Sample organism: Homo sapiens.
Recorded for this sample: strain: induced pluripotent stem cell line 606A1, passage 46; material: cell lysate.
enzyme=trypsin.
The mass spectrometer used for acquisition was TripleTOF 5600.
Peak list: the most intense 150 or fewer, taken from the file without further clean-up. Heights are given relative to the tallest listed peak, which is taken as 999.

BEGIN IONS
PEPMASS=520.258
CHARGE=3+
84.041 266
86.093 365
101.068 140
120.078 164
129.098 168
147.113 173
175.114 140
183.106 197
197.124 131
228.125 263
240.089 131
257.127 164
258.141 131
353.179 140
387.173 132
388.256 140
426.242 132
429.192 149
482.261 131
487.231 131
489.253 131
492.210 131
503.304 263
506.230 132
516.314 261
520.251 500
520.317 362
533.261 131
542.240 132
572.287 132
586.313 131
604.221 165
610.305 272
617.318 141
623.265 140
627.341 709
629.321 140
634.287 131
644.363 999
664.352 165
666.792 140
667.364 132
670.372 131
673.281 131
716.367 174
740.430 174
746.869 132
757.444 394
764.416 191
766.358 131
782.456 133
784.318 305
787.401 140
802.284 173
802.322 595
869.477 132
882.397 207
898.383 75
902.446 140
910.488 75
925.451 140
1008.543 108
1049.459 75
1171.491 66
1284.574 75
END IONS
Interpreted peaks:
y1 147.113
y2-NH3 258.141
y3 388.256
y4 516.314
y5-NH3 627.341
b7 673.281
y6-NH3 740.430
b8-H2O 784.318
b8 802.322
y7-NH3 869.477
b9-NH3 898.383
Putative IDs: {"QVSGGEDEIQQLQK": "90%"}
Modified residues: none
Calculated monoisotopic mass: 1557.7635 Da
Bonds covered: 5 of 13
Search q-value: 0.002
Protein: Nipped-B-like protein (NIPBL, Q6KC79)
Protein's organism: Homo sapiens